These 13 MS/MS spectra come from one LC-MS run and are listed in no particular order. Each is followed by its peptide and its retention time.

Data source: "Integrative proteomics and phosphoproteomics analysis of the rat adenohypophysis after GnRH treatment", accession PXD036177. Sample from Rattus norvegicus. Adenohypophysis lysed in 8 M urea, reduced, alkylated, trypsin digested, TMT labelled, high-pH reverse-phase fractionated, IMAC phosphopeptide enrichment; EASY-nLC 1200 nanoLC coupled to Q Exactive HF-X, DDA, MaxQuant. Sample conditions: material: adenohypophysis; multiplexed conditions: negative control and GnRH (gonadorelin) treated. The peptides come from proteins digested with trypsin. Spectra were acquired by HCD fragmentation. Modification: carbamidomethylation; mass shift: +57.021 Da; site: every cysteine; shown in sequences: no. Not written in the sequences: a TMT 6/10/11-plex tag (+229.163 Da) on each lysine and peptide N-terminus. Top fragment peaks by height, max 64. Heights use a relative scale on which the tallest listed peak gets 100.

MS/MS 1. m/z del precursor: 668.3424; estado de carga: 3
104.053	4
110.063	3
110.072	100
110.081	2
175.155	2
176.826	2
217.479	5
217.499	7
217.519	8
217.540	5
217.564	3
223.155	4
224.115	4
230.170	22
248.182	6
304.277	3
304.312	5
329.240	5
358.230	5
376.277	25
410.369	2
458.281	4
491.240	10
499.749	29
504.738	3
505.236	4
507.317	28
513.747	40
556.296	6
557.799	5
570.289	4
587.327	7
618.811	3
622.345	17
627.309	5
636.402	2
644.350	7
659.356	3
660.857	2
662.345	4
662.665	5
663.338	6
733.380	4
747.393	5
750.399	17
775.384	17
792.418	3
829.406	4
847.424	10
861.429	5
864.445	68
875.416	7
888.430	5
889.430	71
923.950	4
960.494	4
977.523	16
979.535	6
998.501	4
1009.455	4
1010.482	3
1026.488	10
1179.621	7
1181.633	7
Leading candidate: VEEGMNHINQDMK
Estimated confidence: very high, 99%
Could also be: none close
Ions assigned: 104.053 is immonium M, 110.072 is immonium H, 230.170 is cleaved tag, 329.240 is b1, 376.277 is y1, 458.281 is b2, 504.738 is b7-H2O++, 505.236 is b7-NH3++, 507.317 is y2, 513.747 is b7++, 557.799 is y7++, 570.289 is b8++, 587.327 is b3, 622.345 is y3, 627.309 is b9++, 644.350 is b4, 662.345 is p-H2O+++, 662.665 is p-NH3+++, 733.380 is y4-NH3, 747.393 is a5, 750.399 is y4, 775.384 is b5, 847.424 is y5-NH3, 861.429 is a6, 864.445 is y5, 889.430 is b6, 960.494 is y6-NH3, 977.523 is y6, 1009.455 is b7-NH3, 1026.488 is b7
Retention time: 28.2 min

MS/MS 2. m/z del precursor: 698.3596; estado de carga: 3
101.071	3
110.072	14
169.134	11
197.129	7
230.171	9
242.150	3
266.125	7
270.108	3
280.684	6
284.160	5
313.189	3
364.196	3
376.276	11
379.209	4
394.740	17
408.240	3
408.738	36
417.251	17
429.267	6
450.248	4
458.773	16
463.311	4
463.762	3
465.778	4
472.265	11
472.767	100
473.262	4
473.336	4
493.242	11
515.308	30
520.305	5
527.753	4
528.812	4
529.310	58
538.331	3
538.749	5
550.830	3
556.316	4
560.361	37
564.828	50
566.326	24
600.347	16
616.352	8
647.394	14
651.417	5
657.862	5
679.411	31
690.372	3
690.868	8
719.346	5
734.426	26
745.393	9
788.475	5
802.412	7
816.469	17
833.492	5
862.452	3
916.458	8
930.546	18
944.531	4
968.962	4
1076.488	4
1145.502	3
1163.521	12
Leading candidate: DAVTEGNCSPVSSPSK
Estimated confidence: very high, 99%
Could also be: none close
Ions assigned: 230.171 is cleaved tag, 280.684 is y3++, 284.160 is SPV internal, 376.276 is y1, 408.738 is y6-NH3++, 417.251 is y6++, 463.311 is y2, 465.778 is y7++, 515.308 is b3, 560.361 is y3, 616.352 is b4, 647.394 is y4, 734.426 is y5, 745.393 is b5, 802.412 is b6, 816.469 is y6-NH3, 833.492 is y6, 916.458 is b7, 930.546 is y7, 1076.488 is b8, 1145.502 is b9-H2O, 1163.521 is b9
Retention time: 24.9 min

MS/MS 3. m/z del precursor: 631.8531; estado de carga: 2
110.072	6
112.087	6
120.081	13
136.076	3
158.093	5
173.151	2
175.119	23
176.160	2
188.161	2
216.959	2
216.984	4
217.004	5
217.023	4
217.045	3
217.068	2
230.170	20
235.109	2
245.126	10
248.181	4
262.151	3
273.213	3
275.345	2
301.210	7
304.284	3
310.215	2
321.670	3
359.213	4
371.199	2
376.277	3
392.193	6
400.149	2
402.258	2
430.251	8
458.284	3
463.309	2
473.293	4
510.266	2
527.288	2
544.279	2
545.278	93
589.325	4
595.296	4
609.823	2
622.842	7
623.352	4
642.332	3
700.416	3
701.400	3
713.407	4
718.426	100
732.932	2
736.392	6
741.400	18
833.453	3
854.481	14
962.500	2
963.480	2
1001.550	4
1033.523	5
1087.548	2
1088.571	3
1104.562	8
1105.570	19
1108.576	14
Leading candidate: AEDPVLFSR
Estimated confidence: very high, 99%
Could also be: none close
Ions assigned: 112.087 is immonium R-NH3, 120.081 is immonium F, 158.093 is y1-NH3, 175.119 is y1, 230.170 is cleaved tag, 235.109 is FS internal, 245.126 is y2-NH3, 262.151 is y2, 273.213 is a1, 301.210 is b1, 310.215 is PVL internal, 392.193 is y3-NH3, 402.258 is a2, 430.251 is b2, 545.278 is b3, 622.842 is p-H2O++, 642.332 is b4, 700.416 is y6-H2O, 701.400 is y6-NH3, 713.407 is a5, 718.426 is y6, 741.400 is b5, 833.453 is y7, 854.481 is b6, 962.500 is y8, 1001.550 is b7
Retention time: 34.2 min

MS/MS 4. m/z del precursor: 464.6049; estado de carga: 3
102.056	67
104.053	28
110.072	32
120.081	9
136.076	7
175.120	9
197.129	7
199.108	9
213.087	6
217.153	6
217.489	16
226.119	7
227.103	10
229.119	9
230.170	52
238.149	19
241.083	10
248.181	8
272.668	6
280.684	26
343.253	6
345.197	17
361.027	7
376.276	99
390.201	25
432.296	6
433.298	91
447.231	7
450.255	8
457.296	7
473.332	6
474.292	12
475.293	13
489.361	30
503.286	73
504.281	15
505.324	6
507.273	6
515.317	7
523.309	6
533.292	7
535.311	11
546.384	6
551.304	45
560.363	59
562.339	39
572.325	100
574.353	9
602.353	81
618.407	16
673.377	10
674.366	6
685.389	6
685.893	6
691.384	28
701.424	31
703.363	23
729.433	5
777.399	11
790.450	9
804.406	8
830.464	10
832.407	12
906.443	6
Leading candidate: CIVVEEGK
Estimated confidence: very high, 99%
Could also be: none close
Ions assigned: 102.056 is immonium E, 217.153 is y2++, 229.119 is VE internal, 230.170 is cleaved tag, 272.668 is y3-H2O++, 376.276 is y1, 390.201 is b1, 433.298 is y2, 475.293 is a2, 503.286 is b2, 562.339 is y3, 602.353 is b3, 673.377 is y4-H2O, 691.384 is y4, 701.424 is b4, 790.450 is y5, 830.464 is b5
Retention time: 29.9 min

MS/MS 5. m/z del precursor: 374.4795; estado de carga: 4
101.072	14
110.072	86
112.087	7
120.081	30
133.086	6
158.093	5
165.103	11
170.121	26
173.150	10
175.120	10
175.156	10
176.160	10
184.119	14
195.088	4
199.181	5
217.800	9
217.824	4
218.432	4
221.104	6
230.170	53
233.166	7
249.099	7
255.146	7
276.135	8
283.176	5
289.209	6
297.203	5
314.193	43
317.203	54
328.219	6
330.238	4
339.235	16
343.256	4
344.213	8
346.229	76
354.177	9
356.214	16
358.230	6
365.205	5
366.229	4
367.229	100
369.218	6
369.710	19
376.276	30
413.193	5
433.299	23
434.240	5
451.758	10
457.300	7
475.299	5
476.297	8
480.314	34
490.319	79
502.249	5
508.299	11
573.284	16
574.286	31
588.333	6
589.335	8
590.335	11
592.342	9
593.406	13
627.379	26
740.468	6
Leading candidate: HILFQHGGK
Estimated confidence: very high, 99%
Could also be: none close
Ions assigned: 101.072 is immonium Q, 110.072 is immonium H, 120.081 is immonium F, 184.119 is b1++, 195.088 is HG internal, 230.170 is cleaved tag, 276.135 is FQ internal, 297.203 is b3++, 314.193 is y4++, 339.235 is a1, 367.229 is b1, 369.710 is y5-NH3++, 376.276 is y1, 413.193 is FQH internal, 433.299 is y2, 451.758 is y6++, 480.314 is b2, 490.319 is y3, 508.299 is y7++, 627.379 is y4, 740.468 is b4
Retention time: 20.4 min

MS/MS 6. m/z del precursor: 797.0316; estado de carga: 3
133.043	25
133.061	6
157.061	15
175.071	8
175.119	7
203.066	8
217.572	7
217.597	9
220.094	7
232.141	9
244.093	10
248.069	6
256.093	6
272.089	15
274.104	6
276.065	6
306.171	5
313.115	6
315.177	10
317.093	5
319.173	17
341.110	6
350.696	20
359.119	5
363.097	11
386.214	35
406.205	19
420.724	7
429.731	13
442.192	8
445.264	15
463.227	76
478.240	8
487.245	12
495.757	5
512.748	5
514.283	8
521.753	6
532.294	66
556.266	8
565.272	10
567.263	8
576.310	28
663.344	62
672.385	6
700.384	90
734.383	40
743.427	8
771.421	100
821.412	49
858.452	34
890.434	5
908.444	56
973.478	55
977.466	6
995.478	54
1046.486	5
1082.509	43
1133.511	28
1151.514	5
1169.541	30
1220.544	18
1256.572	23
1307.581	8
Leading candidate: SQSPAASDCSSSSSSASLGSSGR
Estimated confidence: very high, 99%
Could also be: none close
Ions assigned: 133.043 is immonium C(cam), 157.061 is SS-H2O internal, 175.071 is SS internal, 175.119 is y1, 203.066 is SD internal, 232.141 is y2, 248.069 is CS internal, 256.093 is ASD-H2O internal, 274.104 is ASD internal, 276.065 is DC internal, 319.173 is y3, 363.097 is SDC internal, 406.205 is y4, 442.192 is PAASD internal, 445.264 is b2, 463.227 is y5, 514.283 is b3-H2O, 532.294 is b3, 576.310 is y6, 663.344 is y7, 672.385 is a5, 700.384 is b5, 734.383 is y8, 743.427 is a6, 771.421 is b6, 821.412 is y9, 858.452 is b7, 890.434 is y10-H2O, 908.444 is y10, 973.478 is b8, 977.466 is y11-H2O, 995.478 is y11, 1082.509 is y12, 1133.511 is b9, 1169.541 is y13, 1220.544 is b10, 1256.572 is y14, 1307.581 is b11
Retention time: 14.3 min

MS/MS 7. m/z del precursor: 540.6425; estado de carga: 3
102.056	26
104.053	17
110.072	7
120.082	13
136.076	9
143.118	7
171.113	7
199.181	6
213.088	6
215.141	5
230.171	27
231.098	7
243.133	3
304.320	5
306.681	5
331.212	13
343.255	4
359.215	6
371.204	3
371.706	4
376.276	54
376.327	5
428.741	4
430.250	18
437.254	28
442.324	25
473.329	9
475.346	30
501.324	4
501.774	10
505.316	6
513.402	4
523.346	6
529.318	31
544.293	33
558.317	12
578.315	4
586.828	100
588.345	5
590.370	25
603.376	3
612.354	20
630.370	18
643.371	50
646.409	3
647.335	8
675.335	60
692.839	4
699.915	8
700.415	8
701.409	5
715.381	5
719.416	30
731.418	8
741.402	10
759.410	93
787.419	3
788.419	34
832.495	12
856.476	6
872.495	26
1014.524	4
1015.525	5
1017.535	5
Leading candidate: DAQMLIEDVK
Estimated confidence: very high, 99%
Could also be: none close
Ions assigned: 102.056 is immonium E, 104.053 is immonium M, 230.171 is cleaved tag, 376.276 is y1, 475.346 is y2, 544.293 is b3, 590.370 is y3, 647.335 is a4, 675.335 is b4, 701.409 is y4-H2O, 719.416 is y4, 788.419 is b5, 832.495 is y5
Likely also present: EAVTEILGIEPDREK [z=4] - 430.250 is b2, 505.316 is y2, 529.318 is b3, 630.370 is b4, 759.410 is b5, 872.495 is b6
Retention time: 45.5 min

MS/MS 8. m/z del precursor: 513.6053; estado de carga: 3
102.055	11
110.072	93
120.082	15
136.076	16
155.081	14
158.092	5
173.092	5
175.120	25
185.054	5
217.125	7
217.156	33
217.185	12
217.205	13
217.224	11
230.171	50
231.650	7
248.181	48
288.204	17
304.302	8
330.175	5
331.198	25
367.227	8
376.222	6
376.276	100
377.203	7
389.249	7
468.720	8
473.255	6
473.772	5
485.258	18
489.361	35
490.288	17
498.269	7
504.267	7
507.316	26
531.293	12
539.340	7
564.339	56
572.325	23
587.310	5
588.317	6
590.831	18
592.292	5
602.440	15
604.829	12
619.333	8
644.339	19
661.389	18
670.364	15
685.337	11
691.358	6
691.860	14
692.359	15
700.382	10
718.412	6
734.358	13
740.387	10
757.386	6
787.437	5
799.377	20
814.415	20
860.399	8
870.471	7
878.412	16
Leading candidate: M(+15.99)IEDSGPGMK
Estimated confidence: very high, 99%
Could also be: none close
Ions assigned: 102.055 is immonium E, 230.171 is cleaved tag, 331.198 is y4++, 376.276 is y1, 377.203 is b1, 490.288 is b2, 507.316 is y2, 564.339 is y3, 619.333 is b3, 661.389 is y4, 670.364 is b4-CH4SO, 718.412 is y5, 734.358 is b4, 787.437 is y6-H2O, 814.415 is b6-CH4SO, 860.399 is b6-H2O, 878.412 is b6
Retention time: 25.8 min

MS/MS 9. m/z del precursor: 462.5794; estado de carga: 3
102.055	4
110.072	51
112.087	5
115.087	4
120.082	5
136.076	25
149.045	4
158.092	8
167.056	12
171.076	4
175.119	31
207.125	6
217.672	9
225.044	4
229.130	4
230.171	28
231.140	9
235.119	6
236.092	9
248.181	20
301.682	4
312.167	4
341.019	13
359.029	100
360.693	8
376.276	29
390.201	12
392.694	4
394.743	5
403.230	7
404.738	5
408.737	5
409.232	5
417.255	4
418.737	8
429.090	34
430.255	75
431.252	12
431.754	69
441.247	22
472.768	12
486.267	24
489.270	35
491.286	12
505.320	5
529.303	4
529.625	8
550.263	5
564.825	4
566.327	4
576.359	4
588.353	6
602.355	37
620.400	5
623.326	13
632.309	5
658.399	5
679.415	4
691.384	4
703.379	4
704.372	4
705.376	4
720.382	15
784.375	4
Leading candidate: CVLPHM(+15.99)VER
Estimated confidence: very high, 99%
Could also be: none close
Ions assigned: 102.055 is immonium E, 110.072 is immonium H, 112.087 is immonium R-NH3, 158.092 is y1-NH3, 175.119 is y1, 230.171 is cleaved tag, 360.693 is y6-CH4SO++, 390.201 is b1, 392.694 is y6++, 403.230 is y3, 418.737 is b5++, 441.247 is p-CH4SO+++, 486.267 is y4-CH4SO, 489.270 is b2, 550.263 is y4, 602.355 is b3, 623.326 is y5-CH4SO, 720.382 is y6-CH4SO, 784.375 is y6
Retention time: 19.5 min

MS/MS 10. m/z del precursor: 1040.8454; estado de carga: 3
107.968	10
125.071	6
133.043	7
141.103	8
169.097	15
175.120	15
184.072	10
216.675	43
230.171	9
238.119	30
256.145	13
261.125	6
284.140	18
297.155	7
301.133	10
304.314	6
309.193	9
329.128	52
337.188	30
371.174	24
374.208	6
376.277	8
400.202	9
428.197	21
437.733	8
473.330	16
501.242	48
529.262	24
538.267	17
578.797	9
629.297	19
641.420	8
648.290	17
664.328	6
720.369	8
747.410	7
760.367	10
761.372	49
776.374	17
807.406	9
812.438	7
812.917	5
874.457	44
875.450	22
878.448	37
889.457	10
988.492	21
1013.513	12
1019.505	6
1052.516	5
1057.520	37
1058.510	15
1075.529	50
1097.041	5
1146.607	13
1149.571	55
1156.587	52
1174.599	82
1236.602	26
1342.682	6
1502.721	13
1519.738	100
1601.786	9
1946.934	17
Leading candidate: ECELINSVPACVPWSPYLFQPNDR
Estimated confidence: very high, 99%
Could also be: none close
Ions assigned: 133.043 is immonium C(cam), 141.103 is PA-CO internal, 169.097 is PA internal, 175.120 is y1, 230.171 is cleaved tag, 256.145 is PW-CO internal, 261.125 is PY internal, 284.140 is PW internal, 329.128 is PAC internal, 371.174 is PWS internal, 374.208 is PYL internal, 428.197 is VPAC internal, 501.242 is y4, 629.297 is y5, 648.290 is b3, 760.367 is y12++, 761.372 is b4, 776.374 is y6, 874.457 is b5, 889.457 is y7, 988.492 is b6, 1052.516 is y8, 1057.520 is b7-H2O, 1058.510 is b7-NH3, 1075.529 is b7, 1146.607 is a8, 1149.571 is y9, 1156.587 is b8-H2O, 1174.599 is b8, 1236.602 is y10, 1342.682 is b10, 1502.721 is b11, 1519.738 is y12, 1601.786 is b12, 1946.934 is y16
Retention time: 52.3 min

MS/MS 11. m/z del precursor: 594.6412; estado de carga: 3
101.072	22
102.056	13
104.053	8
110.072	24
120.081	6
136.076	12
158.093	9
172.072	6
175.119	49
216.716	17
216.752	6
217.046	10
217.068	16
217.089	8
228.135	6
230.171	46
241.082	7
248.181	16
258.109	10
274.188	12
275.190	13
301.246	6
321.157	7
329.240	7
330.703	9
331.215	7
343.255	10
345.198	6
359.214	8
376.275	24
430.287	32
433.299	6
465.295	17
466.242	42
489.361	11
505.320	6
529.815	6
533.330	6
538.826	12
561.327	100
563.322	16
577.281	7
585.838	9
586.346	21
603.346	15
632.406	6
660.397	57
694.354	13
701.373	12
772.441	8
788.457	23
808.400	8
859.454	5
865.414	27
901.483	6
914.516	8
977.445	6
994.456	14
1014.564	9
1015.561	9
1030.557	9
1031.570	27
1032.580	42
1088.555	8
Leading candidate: TVMVQEGNVEGAYR
Estimated confidence: very high, 99%
Could also be: none close
Ions assigned: 101.072 is immonium Q, 102.056 is immonium E, 104.053 is immonium M, 136.076 is immonium Y, 158.093 is y1-NH3, 172.072 is GN internal, 175.119 is y1, 228.135 is VQ internal, 230.171 is cleaved tag, 258.109 is QE internal, 321.157 is y2-NH3, 331.215 is b1, 430.287 is b2, 466.242 is y4, 533.330 is a3, 561.327 is b3, 577.281 is y5-H2O, 632.406 is a4, 660.397 is b4, 694.354 is y6, 788.457 is b5, 808.400 is y7, 865.414 is y8, 977.445 is y9-NH3, 994.456 is y9, 1088.555 is b8
Retention time: 30.2 min

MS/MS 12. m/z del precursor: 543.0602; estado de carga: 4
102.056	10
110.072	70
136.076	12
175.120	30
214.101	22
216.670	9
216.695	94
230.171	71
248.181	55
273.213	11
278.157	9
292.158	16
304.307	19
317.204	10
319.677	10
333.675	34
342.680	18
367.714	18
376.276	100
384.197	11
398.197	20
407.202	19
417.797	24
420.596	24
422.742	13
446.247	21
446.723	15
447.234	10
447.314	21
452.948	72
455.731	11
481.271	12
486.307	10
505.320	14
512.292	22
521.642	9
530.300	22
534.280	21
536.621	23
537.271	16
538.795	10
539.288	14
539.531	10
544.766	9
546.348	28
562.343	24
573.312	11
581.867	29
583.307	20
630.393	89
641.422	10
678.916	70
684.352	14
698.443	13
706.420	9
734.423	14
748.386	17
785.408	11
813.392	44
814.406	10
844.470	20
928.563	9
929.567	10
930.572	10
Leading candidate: SEHTEPPAAADTKK
Estimated confidence: very high, 99%
Could also be: none close
Ions assigned: 102.056 is immonium E, 110.072 is immonium H, 230.171 is cleaved tag, 292.158 is b3++, 317.204 is b1, 333.675 is b4-H2O++, 342.680 is b4++, 376.276 is y1, 398.197 is b5-H2O++, 407.202 is b5++, 417.797 is y3++, 420.596 is y8+++, 446.247 is b2, 446.723 is b6-H2O++, 452.948 is y9+++, 455.731 is b6++, 538.795 is p-NH3++++, 546.348 is y6++, 581.867 is y7++, 583.307 is b3, 630.393 is y8++, 678.916 is y9++, 684.352 is b4, 734.423 is y10-H2O++, 785.408 is a5, 813.392 is b5
Retention time: 16.0 min

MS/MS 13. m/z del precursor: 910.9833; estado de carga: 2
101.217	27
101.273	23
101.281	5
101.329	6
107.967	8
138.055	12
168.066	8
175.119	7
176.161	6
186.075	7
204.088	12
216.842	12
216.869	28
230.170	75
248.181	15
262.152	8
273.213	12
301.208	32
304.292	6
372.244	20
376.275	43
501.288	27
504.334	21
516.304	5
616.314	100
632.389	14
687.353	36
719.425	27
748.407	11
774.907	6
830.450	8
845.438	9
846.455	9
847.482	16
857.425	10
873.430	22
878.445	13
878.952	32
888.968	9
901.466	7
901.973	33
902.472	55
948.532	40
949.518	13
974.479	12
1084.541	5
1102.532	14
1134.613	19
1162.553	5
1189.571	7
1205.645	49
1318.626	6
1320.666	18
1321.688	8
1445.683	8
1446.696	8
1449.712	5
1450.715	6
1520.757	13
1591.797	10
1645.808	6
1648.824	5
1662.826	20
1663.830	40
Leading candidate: AAEDAWTQSQQK
Estimated confidence: very high, 99%
Could also be: none close
Ions assigned: 230.170 is cleaved tag, 273.213 is a1, 301.208 is b1, 372.244 is b2, 376.275 is y1, 501.288 is b3, 504.334 is y2, 616.314 is b4, 632.389 is y3, 687.353 is b5, 719.425 is y4, 830.450 is y5-NH3, 845.438 is a6, 847.482 is y5, 873.430 is b6, 901.973 is p-H2O++, 902.472 is p-NH3++, 948.532 is y6, 974.479 is b7, 1102.532 is b8, 1134.613 is y7, 1189.571 is b9, 1205.645 is y8, 1320.666 is y9, 1445.683 is b11, 1446.696 is b11 iso1, 1449.712 is y10, 1450.715 is y10 iso1, 1520.757 is y11
Retention time: 27.1 min